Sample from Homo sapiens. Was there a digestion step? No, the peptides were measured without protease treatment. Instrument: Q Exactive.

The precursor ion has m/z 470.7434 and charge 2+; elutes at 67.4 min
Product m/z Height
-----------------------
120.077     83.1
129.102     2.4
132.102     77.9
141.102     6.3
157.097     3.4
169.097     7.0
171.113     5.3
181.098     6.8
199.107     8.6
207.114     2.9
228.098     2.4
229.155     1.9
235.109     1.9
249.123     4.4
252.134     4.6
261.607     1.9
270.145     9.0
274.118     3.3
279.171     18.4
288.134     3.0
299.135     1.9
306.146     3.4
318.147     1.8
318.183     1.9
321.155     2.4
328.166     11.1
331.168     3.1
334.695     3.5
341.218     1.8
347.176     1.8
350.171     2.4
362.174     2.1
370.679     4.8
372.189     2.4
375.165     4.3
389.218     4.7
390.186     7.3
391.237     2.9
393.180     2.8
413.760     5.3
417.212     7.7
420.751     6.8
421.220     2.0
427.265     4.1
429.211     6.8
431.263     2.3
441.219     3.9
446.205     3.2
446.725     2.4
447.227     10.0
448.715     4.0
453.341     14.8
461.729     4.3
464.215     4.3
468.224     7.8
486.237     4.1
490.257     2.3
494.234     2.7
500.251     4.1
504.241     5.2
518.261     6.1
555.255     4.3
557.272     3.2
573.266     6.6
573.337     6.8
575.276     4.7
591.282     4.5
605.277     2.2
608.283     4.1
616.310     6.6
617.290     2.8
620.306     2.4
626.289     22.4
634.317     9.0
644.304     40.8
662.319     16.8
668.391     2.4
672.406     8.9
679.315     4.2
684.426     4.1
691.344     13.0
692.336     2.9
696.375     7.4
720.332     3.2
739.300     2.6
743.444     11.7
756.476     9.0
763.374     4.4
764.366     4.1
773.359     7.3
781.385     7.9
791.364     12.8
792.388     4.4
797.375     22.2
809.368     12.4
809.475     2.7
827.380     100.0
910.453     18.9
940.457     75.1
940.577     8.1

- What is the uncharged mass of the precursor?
  From (m/z − 1.00728) × 2 we get 939.472 Da.

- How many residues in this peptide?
  The peptide is 9 residues long.

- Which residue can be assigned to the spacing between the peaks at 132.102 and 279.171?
  Subtraction gives 147.069, which matches the residue mass of phenylalanine (F) (147.068).

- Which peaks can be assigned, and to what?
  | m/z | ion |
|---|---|
| 132.102 | y1 |
| 279.171 | y2 |
| 169.097 | b2 |
| 270.145 | b3 |
| 417.212 | b4 |
| 518.261 | b5 |
| 575.276 | b6 |
| 662.319 | b7 |
| 252.134 | b3-H2O |
| 500.251 | b5-H2O |
| 557.272 | b6-H2O |
| 644.304 | b7-H2O |
| 791.364 | b8-H2O |
| 141.102 | a2 |
| 389.218 | a4 |
| 634.317 | a7 |
| 288.134 | FTG-H2O internal |
| 306.146 | FTG internal |
| 350.171 | TFT internal |
| 393.180 | FTGS internal |
| 447.227 | PTFT internal |
| 591.282 | PTFTGS internal |

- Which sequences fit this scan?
  * APTFTGSFL: 0.99